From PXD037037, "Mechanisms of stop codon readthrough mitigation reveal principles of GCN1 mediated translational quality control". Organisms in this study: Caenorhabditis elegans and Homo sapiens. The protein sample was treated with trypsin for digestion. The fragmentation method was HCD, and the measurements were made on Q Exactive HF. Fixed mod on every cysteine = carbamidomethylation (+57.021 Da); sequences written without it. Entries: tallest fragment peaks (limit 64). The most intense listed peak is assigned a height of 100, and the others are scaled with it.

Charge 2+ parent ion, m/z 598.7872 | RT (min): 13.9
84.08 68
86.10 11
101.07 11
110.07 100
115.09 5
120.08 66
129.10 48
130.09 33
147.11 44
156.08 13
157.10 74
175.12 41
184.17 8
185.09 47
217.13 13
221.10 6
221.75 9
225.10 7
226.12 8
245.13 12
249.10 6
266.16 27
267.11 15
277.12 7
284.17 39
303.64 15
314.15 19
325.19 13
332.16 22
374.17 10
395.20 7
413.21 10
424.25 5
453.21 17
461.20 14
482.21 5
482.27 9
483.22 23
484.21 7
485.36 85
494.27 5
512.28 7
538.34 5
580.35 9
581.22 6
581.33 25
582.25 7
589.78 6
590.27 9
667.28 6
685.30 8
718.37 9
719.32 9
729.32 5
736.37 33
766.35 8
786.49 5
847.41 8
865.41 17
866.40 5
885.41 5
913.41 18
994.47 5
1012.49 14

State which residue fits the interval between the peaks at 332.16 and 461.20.
Here the gap is 129.04, a match for glutamate (E) with its residue mass of 129.04.

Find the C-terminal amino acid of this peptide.
Lysine, K.

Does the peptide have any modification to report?
No, none.

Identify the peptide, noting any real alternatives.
{"SPFEHSVEHK": "very strong"}

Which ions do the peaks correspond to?
84.08 is immonium K-NH3; 110.07 is immonium H; 120.08 is immonium F; 129.10 is y1-H2O; 130.09 is y1-NH3; 147.11 is y1; 157.10 is a2; 185.09 is b2; 217.13 is internal PF-CO; 225.10 is internal HS; 245.13 is internal PF; 249.10 is internal EH-H2O; 266.16 is y2-H2O; 267.11 is internal EH; 277.12 is internal FE; 284.17 is y2; 314.15 is b3-H2O; 332.16 is b3; 374.17 is internal PFE; 395.20 is y3-H2O; 413.21 is y3; 453.21 is internal EHSV; 461.20 is b4; 494.27 is y4-H2O; 512.28 is y4; 589.78 is precursor-H2O^2; 590.27 is precursor-NH3^2; 667.28 is b6-H2O; 685.30 is b6; 718.37 is y6-H2O; 736.37 is y6; 766.35 is b7-H2O; 847.41 is y7-H2O; 865.41 is y7; 885.41 is a8; 913.41 is b8; 994.47 is y8-H2O; 1012.49 is y8

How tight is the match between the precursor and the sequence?
Error in ppm: -2.0 (calculated m/z 598.7884).